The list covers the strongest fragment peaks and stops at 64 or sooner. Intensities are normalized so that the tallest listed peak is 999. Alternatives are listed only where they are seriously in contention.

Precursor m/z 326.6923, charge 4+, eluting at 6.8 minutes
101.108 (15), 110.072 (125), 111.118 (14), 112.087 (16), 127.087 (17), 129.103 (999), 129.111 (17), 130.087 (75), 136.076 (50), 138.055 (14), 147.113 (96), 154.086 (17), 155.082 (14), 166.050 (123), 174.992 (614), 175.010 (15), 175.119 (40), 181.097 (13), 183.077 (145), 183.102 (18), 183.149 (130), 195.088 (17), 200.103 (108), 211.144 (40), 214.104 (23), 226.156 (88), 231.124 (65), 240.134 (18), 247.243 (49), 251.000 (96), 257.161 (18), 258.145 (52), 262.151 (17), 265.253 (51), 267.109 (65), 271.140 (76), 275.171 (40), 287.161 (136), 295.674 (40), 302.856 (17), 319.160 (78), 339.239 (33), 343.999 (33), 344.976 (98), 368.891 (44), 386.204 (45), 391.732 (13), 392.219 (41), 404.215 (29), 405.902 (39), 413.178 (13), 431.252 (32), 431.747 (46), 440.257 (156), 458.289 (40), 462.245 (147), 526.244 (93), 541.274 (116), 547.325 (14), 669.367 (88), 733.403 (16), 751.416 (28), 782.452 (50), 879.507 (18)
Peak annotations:
147.113: y1
275.171: y2
404.215: y3
541.274: y4
271.140: y4^2+
181.097: y4^3+
669.367: y5
782.452: y6
391.732: y6^2+
879.507: y7
440.257: y7^2+
368.891: y9^3+
200.103: b2
129.103: y1-H2O
130.087: y1-NH3
257.161: y2-H2O
258.145: y2-NH3
386.204: y3-H2O
431.252: y7-H2O^2+
431.747: y7-NH3^2+
183.077: b2-NH3
339.239: int(KPL)
733.403: int(PLKHEQ)
101.108: immonium K
110.072: immonium H
Peptide call: AQPKPLKHEQK
Estimated confidence: secure, 99%
Lower-ranked matches: nothing close
Modifications: none
Elemental formula: C58H98N18O16
Monoisotopic mass: 1302.7408 Da
Matched intensity: 50%
Neutral mass: 1302.740 Da

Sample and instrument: Organisms in this study: Homo sapiens and Mus musculus. Sample details: strain: SH-SY5Y; material: SH-SY5Y cells differentiated into neurons; genotype: SACS knockout; treatment: anti-sacsin immunoprecipitation; extract: sacsin immunoprecipitation eluate; method: Q Exactive HF. Digest: trypsin. How were the ions fragmented? By HCD.